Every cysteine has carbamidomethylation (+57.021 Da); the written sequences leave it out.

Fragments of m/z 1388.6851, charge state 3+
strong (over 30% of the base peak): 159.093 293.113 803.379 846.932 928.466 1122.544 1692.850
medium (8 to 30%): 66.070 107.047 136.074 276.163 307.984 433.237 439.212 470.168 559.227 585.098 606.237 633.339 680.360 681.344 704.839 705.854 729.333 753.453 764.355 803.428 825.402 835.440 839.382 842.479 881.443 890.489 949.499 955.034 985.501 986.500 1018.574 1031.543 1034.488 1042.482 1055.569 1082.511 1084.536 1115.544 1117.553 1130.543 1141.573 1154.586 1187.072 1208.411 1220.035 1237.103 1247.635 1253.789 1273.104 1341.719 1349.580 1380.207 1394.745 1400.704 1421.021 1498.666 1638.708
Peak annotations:
imm(Y) 136.074
imm(W) 159.093
y3+ 439.212
internal DWWA 559.227
b6+ 633.339
y5+ 680.360
b12++ 681.344
b15-NH3++ 835.440
y14++ 846.932
y7+ 890.489
y15++ 928.466
y8+ 1018.574
b19-NH3++ 1082.511
y19-H2O++ 1084.536
b20-H2O++ 1117.553
y14+ 1692.850
Call: GYNKAVDWWALGVLIYEMAAGYPPFFADQPIQIYEK (prob. 0.60)
Neutral mass: 4163.033 Da

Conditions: Species sampled: Equus caballus. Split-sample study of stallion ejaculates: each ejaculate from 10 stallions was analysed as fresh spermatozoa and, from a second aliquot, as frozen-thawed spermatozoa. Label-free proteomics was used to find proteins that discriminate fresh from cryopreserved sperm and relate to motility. Sample details: material: spermatozoa; method: reversed-phase UHPLC, positive ESI, Q-TOF, auto MS/MS, label-free. The protein sample was treated with trypsin for digestion. Ions fragmented via CID.